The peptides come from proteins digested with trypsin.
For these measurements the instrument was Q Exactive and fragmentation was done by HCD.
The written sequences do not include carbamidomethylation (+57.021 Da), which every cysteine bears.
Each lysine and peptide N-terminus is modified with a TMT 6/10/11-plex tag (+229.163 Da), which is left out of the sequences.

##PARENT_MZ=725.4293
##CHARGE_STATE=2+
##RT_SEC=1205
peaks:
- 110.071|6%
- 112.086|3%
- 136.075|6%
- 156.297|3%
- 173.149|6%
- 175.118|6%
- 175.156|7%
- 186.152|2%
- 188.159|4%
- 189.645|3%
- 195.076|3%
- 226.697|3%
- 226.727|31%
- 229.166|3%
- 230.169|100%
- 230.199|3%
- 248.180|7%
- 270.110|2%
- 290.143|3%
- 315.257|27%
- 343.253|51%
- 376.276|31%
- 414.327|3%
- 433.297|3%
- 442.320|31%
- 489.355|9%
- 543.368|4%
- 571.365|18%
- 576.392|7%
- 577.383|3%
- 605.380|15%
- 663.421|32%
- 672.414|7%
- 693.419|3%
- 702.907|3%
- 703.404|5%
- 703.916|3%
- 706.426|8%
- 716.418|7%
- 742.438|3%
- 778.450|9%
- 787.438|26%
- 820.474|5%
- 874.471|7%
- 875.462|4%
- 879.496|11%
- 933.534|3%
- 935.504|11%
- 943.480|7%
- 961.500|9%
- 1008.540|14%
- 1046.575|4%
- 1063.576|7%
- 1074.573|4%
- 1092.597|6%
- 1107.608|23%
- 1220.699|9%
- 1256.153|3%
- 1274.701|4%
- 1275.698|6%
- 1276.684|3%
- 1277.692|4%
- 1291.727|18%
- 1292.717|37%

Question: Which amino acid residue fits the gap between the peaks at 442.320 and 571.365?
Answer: The separation is 129.045, consistent with glutamate (E) at residue mass 129.043.

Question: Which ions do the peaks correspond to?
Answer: 376.276 (y1) | 489.355 (y2) | 576.392 (y3) | 663.421 (y4) | 778.450 (y5) | 879.496 (y6) | 1008.540 (y7) | 1107.608 (y8) | 343.253 (b1) | 442.320 (b2) | 571.365 (b3) | 672.414 (b4) | 787.438 (b5) | 874.471 (b6) | 961.500 (b7) | 1074.573 (b8) | 943.480 (b7-H2O) | 315.257 (a1) | 414.327 (a2) | 543.368 (a3) | 716.418 (prec-H2O++) | 230.169 (whole tag) | 875.462 (b6 M+1)

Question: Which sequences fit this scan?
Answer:
* IVETDSSLK	secure

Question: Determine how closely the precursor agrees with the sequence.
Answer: That is an error of -3.6 ppm, since the calculated m/z is 725.4319.

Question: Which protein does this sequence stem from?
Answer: tRNA-dihydrouridine(47) synthase [NAD(P)(+)]-like (At4g38890, Q9T0J6), residues 316 to 324 (shared; other genes: 2).

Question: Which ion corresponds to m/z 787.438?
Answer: Identity of m/z 787.438: b5 - the first 5 residues (IVETD), charge 1+.